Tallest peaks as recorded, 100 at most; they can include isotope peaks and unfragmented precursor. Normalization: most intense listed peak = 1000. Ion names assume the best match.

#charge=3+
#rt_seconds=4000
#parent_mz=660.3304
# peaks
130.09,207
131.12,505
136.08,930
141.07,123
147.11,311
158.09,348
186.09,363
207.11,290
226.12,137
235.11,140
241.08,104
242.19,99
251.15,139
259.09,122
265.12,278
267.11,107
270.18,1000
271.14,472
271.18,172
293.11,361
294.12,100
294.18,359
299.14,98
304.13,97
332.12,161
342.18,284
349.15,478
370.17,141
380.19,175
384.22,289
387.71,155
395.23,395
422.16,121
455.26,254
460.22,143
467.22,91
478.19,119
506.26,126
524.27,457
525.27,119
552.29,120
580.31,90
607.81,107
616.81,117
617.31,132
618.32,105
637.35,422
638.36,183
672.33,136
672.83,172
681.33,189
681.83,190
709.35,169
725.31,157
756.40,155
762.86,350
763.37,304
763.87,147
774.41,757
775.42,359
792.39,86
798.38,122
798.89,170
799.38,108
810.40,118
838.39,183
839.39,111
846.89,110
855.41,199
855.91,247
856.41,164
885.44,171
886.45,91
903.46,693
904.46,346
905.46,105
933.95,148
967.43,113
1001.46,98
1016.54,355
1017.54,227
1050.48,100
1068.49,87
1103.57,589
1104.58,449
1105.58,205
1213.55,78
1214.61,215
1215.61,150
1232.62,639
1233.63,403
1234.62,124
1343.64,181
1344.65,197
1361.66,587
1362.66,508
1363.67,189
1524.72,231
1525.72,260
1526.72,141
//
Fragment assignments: 147.11 [y1 +K], 294.18 [y2 +F], 395.23 [y3 +T], 524.27 [y4 +E], 637.35 [y5 +L], 774.41 [y6 +H], 387.71 [y6^2], 903.46 [y7 +E], 1016.54 [y8 +L], 1103.57 [y9 +S], 552.29 [y9^2], 1232.62 [y10 +E], 616.81 [y10^2], 1361.66 [y11 +E], 681.33 [y11^2], 1524.72 [y12 +Y], 762.86 [y12^2], 798.38 [y13^2 +A], 855.41 [y14^2 +N], 270.18 [b2 +LK[+27.9949]], 384.22 [b3 +N], 455.26 [b4 +A], 130.09 [y1-17], 506.26 [y4-18], 756.40 [y6-18], 885.44 [y7-18], 1214.61 [y10-18], 607.81 [y10-18^2], 1343.64 [y11-18], 672.33 [y11-18^2], 672.83 [y11-17^2], 846.89 [y14-17^2], 242.19 [a2], 158.09 [NA-28 internal], 186.09 [NA internal], 207.11 [AY-28 internal], 235.11 [AY internal], 241.08 [EE-18 internal], 251.15 [HL internal], 259.09 [EE internal], 265.12 [YE-28 internal], 267.11 [EH internal], 271.14 [K[+27.9949]N internal], 293.11 [YE internal], 342.18 [K[+27.9949]NA internal], 349.15 [NAY internal], 380.19 [LEH internal], 422.16 [YEE internal], 467.22 [SLEH internal], 478.19 [NAYE internal], 136.08 [immonium Y], 271.18 [b2 isotope], 294.12 [YE internal isotope], 525.27 [y4 isotope], 617.31 [y10^2 isotope], 638.36 [y5 isotope], 681.83 [y11^2 isotope], 763.37 [y12^2 isotope], 763.87 [y12^2 2nd isotope], 775.42 [y6 isotope], 798.89 [y13^2 isotope], 799.38 [y13^2 2nd isotope], 855.91 [y14^2 isotope], 856.41 [y14^2 2nd isotope], 886.45 [y7-18 isotope], 904.46 [y7 isotope], 905.46 [y7 2nd isotope], 1017.54 [y8 isotope], 1104.58 [y9 isotope], 1105.58 [y9 2nd isotope], 1215.61 [y10-18 isotope], 1233.63 [y10 isotope], 1234.62 [y10 2nd isotope], 1344.65 [y11-18 isotope], 1362.66 [y11 isotope], 1363.67 [y11 2nd isotope], 1525.72 [y12 isotope], 1526.72 [y12 2nd isotope]
Peptide: LK[+27.9949]NAYEESLEHLETFK
Estimated confidence: 90%
Formula: C89H135N21O30
Bond coverage: 14 of 15
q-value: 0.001

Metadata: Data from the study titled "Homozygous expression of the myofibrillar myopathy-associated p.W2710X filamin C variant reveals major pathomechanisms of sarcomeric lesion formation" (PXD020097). The specimen is from Mus musculus. Proteolysis: trypsin. The mass spectrometer was Q Exactive.